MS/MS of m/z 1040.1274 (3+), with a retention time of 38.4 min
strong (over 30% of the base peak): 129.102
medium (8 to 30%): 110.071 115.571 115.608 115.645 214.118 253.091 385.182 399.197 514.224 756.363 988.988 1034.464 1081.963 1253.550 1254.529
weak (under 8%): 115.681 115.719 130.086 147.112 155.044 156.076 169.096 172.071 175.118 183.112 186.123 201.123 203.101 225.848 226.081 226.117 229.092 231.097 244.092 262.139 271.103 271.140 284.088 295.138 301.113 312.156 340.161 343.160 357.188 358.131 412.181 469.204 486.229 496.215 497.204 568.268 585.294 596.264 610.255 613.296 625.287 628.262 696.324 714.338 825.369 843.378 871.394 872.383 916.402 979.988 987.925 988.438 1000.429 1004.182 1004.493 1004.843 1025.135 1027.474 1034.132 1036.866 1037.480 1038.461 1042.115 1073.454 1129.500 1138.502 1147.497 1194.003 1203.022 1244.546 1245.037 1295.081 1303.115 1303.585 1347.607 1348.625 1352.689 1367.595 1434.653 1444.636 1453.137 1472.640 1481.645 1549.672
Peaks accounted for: a(1) 129.102, immonium H 110.071, b(5) 514.224, b(2) 214.118, precursor-NH3+++ 1034.464, y(23)++ 1253.550, y(3) 399.197, internal HD 253.091, b(4) 385.182, y(20)++ 1081.963, y(6) 756.363, b(3) 271.140, b(6) 613.296, internal TE 231.097, y(21)++ 1138.502, y(28)++ 1481.645, a(2) 186.123, internal GNE 301.113, precursor-H2O+++ 1034.132, internal NE 244.092, y(9) 1147.497, y(5) 628.262, y(7) 871.394, y(12) 1434.653, internal VT 201.123, y(23)-NH3++ 1245.037, a(5) 486.229, y(8) 1000.429, y(28)-H2O++ 1472.640, y(27)++ 1453.137, y(5)-H2O 610.255, internal GN 172.071, internal VT-H2O 183.112, y(2) 262.139, y(1) 147.112, b(5)-H2O 496.215, b(5)-NH3 497.204, y(22)++ 1203.022, b(8) 843.378, b(8)-H2O 825.369, a(4) 357.188, b(6)-NH3 596.264, y(20)-NH3++ 1073.454, internal GGN 229.092, internal NE-H2O 226.081, y(9)-H2O 1129.500, internal TE-CO 203.101, y(18)++ 987.925, y(13) 1549.672, y(25)++ 1367.595, internal NEV 343.160, y(15)++ 872.383, y(27)-NH3++ 1444.636, a(6) 585.294, y(23)-H2O++ 1244.546, y(11) 1347.607, b(7) 714.338, y(1)-NH3 130.086, b(7)-H2O 696.324
Suggested sequence: (+57.02)-VGGNEVTELSTGSSGHDSSLFEDKNDHDK (prob. 80%) or something else (prob. 20%)
Precursor neutral mass: 3117.360 Da

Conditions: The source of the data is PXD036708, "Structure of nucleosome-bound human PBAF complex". Source species: Homo sapiens. Cleavage enzyme: trypsin. MS instrument: Q Exactive | fragmentation: HCD.